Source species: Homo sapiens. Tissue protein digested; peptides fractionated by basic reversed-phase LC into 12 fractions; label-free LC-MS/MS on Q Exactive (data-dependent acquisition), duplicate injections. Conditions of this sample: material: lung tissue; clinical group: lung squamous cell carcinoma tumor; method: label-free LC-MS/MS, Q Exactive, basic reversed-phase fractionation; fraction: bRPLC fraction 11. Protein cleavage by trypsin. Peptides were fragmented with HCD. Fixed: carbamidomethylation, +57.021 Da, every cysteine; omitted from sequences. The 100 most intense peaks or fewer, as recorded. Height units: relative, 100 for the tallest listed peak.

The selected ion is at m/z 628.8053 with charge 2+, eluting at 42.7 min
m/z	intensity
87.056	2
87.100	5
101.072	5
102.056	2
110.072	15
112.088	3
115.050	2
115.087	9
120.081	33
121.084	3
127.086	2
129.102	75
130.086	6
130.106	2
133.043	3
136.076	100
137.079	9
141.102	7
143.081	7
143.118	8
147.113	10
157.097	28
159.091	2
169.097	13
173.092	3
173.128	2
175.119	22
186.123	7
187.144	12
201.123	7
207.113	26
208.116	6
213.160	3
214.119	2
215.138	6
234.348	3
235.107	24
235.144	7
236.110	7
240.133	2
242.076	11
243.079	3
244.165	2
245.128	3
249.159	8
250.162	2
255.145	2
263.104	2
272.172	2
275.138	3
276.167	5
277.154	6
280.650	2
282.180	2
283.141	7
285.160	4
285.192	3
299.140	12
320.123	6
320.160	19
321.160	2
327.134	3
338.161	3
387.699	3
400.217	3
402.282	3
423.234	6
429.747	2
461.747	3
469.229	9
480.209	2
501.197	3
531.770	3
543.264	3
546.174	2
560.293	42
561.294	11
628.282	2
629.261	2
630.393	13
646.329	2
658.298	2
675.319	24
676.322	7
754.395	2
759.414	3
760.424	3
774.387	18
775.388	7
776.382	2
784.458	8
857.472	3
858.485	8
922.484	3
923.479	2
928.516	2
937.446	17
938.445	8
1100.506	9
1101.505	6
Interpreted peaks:
mz,ion
110.072,H immonium
112.088,R-NH3 immonium
120.081,F immonium
121.084,F immonium iso1
129.102,a1
130.106,a1 iso1
136.076,Y immonium
137.079,Y immonium iso1
157.097,b1
175.119,y1
276.167,y2
280.650,y4^2
299.140,internal YY-CO
320.160,b2
321.160,b2 iso1
327.134,internal YY
338.161,y5^2
387.699,y6^2
423.234,y3
469.229,y7^2
543.264,y4-NH3
560.293,y4
561.294,y4 iso1
658.298,y5-NH3
675.319,y5
676.322,y5 iso1
774.387,y6
775.388,y6 iso1
937.446,y7
938.445,y7 iso1
1100.506,y8
1101.505,y8 iso1
Matches:
  [+43.0058]-IYYVDHFTR, very high, 99%
Modified residues: carbamylation on the N-terminus
Formula: C59H81N15O16
Matched intensity: 60%
Cleavages seen: 8 of 8
Source protein: E3 ubiquitin-protein ligase Itchy homolog (ITCH, Q96J02)
Position in protein: 374-382
Order taken from the database: none